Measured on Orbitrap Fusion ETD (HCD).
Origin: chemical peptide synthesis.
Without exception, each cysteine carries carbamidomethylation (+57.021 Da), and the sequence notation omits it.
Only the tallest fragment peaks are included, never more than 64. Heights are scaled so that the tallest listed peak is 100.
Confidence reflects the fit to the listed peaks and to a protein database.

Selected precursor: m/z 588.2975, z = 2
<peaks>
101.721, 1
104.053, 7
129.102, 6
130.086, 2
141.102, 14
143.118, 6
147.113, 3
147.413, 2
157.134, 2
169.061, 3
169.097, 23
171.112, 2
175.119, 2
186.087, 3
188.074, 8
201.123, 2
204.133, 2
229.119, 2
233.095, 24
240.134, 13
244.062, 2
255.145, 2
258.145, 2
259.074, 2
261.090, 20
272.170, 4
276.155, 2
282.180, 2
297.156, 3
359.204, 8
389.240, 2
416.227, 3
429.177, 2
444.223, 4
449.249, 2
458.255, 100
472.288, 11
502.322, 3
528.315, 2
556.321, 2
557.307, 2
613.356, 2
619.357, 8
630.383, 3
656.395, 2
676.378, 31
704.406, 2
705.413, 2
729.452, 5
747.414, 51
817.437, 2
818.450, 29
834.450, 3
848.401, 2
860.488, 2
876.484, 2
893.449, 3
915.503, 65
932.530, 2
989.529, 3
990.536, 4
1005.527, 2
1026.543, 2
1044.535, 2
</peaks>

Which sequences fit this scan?
1. MEPAAGFLSPR [high, 99%]

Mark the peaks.
458.255: y9^2
915.503: y9
747.414: y7
676.378: y6
818.450: y8
233.095: a2
169.097: int. PA
261.090: b2
141.102: int. PA-CO
240.134: int. PAA
472.288: y4
359.204: y3
619.357: y5
104.053: imm(M)
444.223: int. PAAGF
272.170: y2
297.156: int. PAAG
557.307: int. PAAGFL
1044.535: y10
201.123: int. LS
449.249: y9-H2O^2
175.119: y1
429.177: b4
255.145: y2-NH3
1026.543: y10-H2O